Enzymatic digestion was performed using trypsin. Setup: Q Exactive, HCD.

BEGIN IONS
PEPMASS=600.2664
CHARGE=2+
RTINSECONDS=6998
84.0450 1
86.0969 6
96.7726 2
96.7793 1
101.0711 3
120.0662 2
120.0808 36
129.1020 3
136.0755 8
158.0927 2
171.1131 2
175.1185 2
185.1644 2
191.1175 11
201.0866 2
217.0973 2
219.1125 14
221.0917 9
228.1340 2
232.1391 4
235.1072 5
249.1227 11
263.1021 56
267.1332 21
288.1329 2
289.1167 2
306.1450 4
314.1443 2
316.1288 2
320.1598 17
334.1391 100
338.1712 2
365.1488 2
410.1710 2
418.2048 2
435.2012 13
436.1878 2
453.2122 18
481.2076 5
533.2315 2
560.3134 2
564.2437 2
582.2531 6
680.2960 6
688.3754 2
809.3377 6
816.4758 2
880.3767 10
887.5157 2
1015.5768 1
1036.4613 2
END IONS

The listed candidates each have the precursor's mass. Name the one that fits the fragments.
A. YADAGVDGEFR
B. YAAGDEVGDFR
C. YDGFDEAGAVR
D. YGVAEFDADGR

Candidate D.

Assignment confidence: good, 90%
Ions assigned:
334.1391  internal FDA
120.0808  immonium F
320.1598  b3
880.3767  y8
221.0917  b2
136.0755  immonium Y
680.2960  y6
809.3377  y7
232.1391  y2
418.2048  y4
1036.4613  y10
533.2315  y5
175.1185  y1
158.0927  y1-NH3
228.1340  internal GVA
84.0450  immonium E-H2O